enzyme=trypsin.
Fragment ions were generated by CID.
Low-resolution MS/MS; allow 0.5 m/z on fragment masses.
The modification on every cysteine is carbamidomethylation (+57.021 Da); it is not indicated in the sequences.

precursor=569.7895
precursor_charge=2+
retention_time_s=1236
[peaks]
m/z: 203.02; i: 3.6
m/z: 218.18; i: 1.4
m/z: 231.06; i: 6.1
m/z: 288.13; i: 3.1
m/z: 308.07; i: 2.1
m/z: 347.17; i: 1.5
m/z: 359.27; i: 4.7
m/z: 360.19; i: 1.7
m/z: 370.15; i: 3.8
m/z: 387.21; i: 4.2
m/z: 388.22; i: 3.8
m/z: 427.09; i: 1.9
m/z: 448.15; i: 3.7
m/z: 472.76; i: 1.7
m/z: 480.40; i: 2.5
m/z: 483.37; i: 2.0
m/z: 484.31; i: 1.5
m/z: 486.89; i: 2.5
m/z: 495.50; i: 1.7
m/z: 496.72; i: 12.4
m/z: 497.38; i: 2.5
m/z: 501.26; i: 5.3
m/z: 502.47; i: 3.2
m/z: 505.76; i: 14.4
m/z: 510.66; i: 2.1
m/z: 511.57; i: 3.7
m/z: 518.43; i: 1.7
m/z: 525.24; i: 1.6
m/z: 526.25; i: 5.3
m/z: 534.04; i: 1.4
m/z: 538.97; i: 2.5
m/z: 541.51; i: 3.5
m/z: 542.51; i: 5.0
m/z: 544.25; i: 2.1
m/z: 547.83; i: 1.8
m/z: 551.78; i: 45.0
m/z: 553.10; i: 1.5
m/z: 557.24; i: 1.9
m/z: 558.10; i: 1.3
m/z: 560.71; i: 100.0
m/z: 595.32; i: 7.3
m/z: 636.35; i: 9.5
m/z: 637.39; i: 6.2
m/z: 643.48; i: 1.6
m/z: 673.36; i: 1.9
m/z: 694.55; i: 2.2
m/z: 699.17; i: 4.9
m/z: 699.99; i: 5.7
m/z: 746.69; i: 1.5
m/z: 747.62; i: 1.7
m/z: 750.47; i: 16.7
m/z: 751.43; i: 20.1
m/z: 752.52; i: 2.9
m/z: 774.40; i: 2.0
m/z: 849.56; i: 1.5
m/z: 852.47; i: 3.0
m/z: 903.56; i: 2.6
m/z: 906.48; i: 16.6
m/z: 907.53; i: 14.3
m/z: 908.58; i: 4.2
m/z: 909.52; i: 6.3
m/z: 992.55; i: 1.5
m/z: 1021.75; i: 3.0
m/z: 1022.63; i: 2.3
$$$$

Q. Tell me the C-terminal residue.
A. Lysine (K).

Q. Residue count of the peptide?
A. It has 12 residues.

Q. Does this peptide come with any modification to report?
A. No modification to report.

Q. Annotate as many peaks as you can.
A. 218.18 = y2, 370.15 = b5-H2O, 388.22 = b5, 448.15 = y4, 505.76 = y10++, 526.25 = b7-H2O, 544.25 = b7, 560.71 = parent-H2O++, 595.32 = y5, 751.43 = y7, 752.52 = y7 isotope, 774.40 = b9-H2O, 852.47 = y8, 903.56 = b10-H2O, 909.52 = y9

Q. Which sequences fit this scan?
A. GATGTGVFTEAK (confidence 0.99)

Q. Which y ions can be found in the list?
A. y2, y4, y5, y7, y8, y9 and y10.

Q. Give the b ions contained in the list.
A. b5 and b7.

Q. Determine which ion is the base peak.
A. For m/z 560.71, the assignment is parent-H2O++: the whole peptide after loss of water.

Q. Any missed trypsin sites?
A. No.